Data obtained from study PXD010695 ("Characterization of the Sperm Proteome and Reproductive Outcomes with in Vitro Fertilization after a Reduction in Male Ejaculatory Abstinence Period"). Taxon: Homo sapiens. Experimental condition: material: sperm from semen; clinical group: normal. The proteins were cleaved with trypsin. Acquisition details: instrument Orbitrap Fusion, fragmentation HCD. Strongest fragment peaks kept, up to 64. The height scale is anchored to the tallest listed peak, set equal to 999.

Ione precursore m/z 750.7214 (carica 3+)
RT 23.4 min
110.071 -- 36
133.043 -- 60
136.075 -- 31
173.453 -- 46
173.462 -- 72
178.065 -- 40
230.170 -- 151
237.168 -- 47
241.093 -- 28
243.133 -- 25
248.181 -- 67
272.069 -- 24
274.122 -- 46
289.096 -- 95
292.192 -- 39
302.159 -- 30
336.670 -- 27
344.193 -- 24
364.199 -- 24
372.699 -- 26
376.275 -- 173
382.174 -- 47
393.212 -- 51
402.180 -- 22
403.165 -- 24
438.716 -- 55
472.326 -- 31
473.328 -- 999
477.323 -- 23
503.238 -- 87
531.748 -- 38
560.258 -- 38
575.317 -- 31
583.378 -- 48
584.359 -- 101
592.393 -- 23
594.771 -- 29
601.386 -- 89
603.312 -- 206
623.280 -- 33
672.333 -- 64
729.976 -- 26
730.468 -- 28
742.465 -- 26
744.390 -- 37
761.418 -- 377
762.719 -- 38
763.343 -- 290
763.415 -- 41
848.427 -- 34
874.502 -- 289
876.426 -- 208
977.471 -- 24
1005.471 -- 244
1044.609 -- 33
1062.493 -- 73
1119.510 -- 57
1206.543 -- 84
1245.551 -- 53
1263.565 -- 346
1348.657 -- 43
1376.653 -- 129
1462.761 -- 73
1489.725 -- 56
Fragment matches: 376.28 y1; 473.33 y2; 237.17 y2++; 601.39 y3; 761.42 y4; 874.50 y5; 1044.61 y7; 603.31 b3; 763.34 b4; 876.43 b5; 1005.47 b6; 1062.49 b7; 1119.51 b8; 1206.54 b9; 1263.57 b10; 1376.65 b11; 1489.73 b12; 583.38 y3-H2O; 584.36 y3-NH3; 744.39 y4-NH3; 372.70 y4-NH3++; 1245.55 b10-H2O; 575.32 a3; 848.43 a5; 977.47 a6; 1348.66 a11; 243.13 internal LE; 274.12 internal C[+57.0215]L; 289.10 internal C[+57.0215]Q; 402.18 internal IC[+57.0215]Q; 403.17 internal C[+57.0215]LE; 133.04 imm(C(cam)); 230.17 cleaved tag
Possible identities:
- [+229.1629]-NC[+57.0215]VC[+57.0215]LEGGSGIIC[+57.0215]QPK[+229.1629] (99%)
Mods: a TMT 6/10/11-plex tag on the N-terminus, carbamidomethylation on C2, carbamidomethylation on C4, carbamidomethylation on C13 and a TMT 6/10/11-plex tag on K16; Precursor mass error: +2.3 ppm; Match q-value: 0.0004; Protein match: Mucin-2 (MUC2, Q02817); Location: 4947-4962; Taxon: Homo sapiens; Observed mass: 2249.142 Da